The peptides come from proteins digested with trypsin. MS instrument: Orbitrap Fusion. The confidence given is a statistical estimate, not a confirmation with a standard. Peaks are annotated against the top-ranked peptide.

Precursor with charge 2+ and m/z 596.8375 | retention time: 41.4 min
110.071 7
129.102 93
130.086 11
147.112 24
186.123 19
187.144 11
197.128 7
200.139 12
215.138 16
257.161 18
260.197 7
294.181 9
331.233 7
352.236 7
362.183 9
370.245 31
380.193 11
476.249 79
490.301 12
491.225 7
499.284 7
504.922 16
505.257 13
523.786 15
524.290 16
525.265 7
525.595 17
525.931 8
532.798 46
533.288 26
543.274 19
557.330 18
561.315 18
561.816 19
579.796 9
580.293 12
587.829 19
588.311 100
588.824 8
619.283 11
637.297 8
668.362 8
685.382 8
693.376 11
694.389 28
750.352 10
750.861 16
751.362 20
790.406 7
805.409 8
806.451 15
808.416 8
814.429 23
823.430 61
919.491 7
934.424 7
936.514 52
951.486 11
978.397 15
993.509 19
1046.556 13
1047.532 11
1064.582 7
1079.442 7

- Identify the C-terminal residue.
  That is lysine (K).

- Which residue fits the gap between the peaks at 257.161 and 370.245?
  The gap amounts to 113.084; the matching residue is leucine or isoleucine (L/I) at residue mass 113.084.

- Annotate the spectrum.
  129.102	y1-18
130.086	y1-17
147.112	y1
257.161	b3
352.236	b4-18
370.245	b4
499.284	b5
523.786	b9^2
524.290	y8-17^2
561.315	y9^2
561.816	y9^2 M+1
587.829	p-18^2
694.389	y5
805.409	y6-18
823.430	y6
919.491	y7-17
936.514	y7
1046.556	b9

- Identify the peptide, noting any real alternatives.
  * AGKIEYRLDK: very strong, 98%

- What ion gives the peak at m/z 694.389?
  The ion observed at m/z 694.389 is y5. It represents the last 5 residues (YRLDK), charge 1+.